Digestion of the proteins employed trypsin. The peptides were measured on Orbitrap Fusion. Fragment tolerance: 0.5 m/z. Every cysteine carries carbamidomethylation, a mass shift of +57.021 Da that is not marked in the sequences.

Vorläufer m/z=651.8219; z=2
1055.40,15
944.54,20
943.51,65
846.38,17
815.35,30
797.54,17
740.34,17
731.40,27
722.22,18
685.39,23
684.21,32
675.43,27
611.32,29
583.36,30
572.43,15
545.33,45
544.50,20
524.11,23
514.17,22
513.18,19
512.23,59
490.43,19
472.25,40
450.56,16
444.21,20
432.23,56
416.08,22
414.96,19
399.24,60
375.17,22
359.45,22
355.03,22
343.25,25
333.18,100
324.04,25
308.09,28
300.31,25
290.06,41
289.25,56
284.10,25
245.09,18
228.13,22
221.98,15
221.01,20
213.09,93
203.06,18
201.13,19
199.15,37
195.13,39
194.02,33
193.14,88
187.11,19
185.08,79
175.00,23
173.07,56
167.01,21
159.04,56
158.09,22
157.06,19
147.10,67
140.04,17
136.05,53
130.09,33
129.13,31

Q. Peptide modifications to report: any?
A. No.

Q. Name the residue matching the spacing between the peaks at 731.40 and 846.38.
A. Gap 114.98: aspartate (D), residue mass 115.03.

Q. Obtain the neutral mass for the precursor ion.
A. 1301.629 Da; that is (m/z − 1.00728) times 2.

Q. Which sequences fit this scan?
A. ETEPDWLVWK
Probability: 99%

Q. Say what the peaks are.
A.
129.13  y_1-H2O+
147.10  y_1+
159.04  imm(W)
203.06  a_2+
213.09  b_2-H2O+
333.18  y_2+
432.23  y_3+
472.25  y_7++
545.33  y_4+
731.40  y_5+
740.34  b_6-H2O+
846.38  y_6+
943.51  y_7+
944.54  y_7+ M+1

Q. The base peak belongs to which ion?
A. The peak at m/z 333.18 belongs to y_2+, i.e. the last 2 residues (WK), charge 1+.

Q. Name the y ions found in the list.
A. y1, y2, y3, y4, y5, y6 and y7.